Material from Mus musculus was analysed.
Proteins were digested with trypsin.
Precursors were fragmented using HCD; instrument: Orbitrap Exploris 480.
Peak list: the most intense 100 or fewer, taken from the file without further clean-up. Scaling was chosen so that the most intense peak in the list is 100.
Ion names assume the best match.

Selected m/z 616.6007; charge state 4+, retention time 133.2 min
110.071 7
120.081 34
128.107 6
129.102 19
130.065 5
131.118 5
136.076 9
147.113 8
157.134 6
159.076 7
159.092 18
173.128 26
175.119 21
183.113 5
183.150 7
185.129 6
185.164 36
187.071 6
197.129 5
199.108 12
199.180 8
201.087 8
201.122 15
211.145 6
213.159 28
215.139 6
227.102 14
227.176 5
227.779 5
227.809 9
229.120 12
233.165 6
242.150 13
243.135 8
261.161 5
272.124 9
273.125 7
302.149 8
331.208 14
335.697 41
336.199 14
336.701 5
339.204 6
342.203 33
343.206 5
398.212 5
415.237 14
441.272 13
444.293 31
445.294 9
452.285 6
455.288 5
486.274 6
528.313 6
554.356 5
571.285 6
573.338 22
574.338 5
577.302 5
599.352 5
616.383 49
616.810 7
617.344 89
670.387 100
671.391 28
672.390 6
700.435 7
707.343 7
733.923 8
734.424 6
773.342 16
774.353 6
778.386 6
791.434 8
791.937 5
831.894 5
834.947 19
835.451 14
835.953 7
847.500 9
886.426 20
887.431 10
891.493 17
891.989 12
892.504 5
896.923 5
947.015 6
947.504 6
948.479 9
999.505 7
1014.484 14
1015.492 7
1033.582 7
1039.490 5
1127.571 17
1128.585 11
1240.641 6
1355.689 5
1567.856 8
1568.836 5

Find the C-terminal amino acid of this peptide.
Arginine, R.

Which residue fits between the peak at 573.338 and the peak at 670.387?
The gap comes to 97.049. The residue that fits is proline (P), residue mass 97.053.

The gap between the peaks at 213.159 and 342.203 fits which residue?
The residue mass of glutamate (E) is 129.043, which matches the gap of 129.044.

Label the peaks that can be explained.
mz,ion
670.387,y6
335.697,y6(2+)
185.164,a2
342.203,b3
444.293,y4
213.159,b2
671.391,y6+i
173.128,internal LS-CO
573.338,y5
175.119,y1
834.947,y15(2+)
891.493,y16(2+)
201.122,internal LS
227.102,internal PE
331.208,y3
336.199,y6(2+)+i
835.451,y15(2+)+i
242.150,internal LQ
441.272,b4
199.108,internal PE-CO
891.989,y16(2+)+i
229.120,internal EV
445.294,y4+i
733.923,y13(2+)
199.180,internal IL-CO
791.434,y14(2+)
243.135,internal LE
835.953,y15(2+)+2i
159.076,internal DA-CO
183.150,internal LP-CO
672.390,y6+2i
157.134,internal AL-CO
185.129,internal AL
211.145,internal LP
215.139,internal LE-CO
734.424,y13(2+)+i
947.015,y17-NH3(2+)
187.071,internal DA
455.288,internal LEVL
791.937,y14(2+)+i
574.338,y5+i
554.356,b5
343.206,b3+i
183.113,internal LS-H2O
227.176,internal IL
336.701,y6(2+)+2i

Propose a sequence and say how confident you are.
VLEVLQLSDALRDDILPELGVR
Reliability: secure
Could also be: nothing close

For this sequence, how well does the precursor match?
Theoretical m/z = 616.6009, thus error = -0.3 ppm.

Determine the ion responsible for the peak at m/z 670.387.
That peak, m/z 670.387, is y6: the last 6 residues (PELGVR), charge 1+.

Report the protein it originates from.
Cysteine--tRNA ligase, cytoplasmic (Cars1, Q9ER72), residues 690 to 711.